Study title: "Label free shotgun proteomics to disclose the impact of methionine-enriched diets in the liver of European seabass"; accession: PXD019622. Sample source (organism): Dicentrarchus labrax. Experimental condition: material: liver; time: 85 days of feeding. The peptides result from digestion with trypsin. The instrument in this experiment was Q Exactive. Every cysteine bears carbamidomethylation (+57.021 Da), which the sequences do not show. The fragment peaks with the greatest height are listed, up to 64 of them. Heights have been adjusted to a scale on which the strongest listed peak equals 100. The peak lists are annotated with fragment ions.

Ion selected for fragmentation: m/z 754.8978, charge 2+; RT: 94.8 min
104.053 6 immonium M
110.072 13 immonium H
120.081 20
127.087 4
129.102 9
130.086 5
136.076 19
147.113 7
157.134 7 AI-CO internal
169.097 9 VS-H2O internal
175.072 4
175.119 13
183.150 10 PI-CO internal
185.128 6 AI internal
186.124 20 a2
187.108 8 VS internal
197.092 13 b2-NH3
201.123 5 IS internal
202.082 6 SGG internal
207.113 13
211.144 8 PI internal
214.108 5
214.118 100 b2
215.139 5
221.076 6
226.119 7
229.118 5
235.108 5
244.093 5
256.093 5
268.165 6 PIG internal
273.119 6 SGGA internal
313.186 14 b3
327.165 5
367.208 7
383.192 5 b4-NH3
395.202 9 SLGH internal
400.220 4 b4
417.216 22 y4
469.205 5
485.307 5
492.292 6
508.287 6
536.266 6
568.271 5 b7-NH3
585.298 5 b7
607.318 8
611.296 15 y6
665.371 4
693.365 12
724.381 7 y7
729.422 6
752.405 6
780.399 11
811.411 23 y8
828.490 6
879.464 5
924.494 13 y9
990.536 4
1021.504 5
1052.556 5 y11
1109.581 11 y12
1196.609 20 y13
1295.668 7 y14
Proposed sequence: VNVSGGAISLGHPIGM, probability 99%
Molecular formula: C65H109N19O20S; Monoisotopic mass: 1507.7817 Da; Bond coverage: 9 of 15; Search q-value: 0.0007; Peptide ends: one end was not made by the enzyme